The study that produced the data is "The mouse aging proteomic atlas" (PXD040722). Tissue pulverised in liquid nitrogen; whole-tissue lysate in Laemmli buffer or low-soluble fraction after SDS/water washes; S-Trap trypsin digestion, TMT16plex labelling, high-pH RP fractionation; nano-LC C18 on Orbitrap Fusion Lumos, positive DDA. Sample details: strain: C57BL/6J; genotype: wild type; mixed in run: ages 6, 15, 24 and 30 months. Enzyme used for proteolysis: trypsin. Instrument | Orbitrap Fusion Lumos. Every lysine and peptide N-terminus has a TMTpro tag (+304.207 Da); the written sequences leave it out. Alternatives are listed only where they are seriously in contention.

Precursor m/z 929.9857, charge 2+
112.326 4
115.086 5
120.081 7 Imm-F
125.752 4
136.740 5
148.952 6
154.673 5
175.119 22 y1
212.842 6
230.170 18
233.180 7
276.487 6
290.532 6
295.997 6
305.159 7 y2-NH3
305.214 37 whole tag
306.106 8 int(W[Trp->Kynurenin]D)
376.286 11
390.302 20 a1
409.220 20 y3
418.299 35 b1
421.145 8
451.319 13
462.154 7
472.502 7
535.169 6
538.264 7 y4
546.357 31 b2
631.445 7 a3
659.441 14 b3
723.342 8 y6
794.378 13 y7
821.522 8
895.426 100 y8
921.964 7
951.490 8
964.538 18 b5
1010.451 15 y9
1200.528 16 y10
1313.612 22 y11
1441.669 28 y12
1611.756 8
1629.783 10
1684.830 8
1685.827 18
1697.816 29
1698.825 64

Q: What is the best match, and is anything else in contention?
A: LQIW[Trp->Kynurenin]DTAGQESFR (confidence 0.90)

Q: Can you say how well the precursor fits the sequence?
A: theoretical_mz=929.9846; error=+1.2 ppm.

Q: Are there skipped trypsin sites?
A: No missed sites.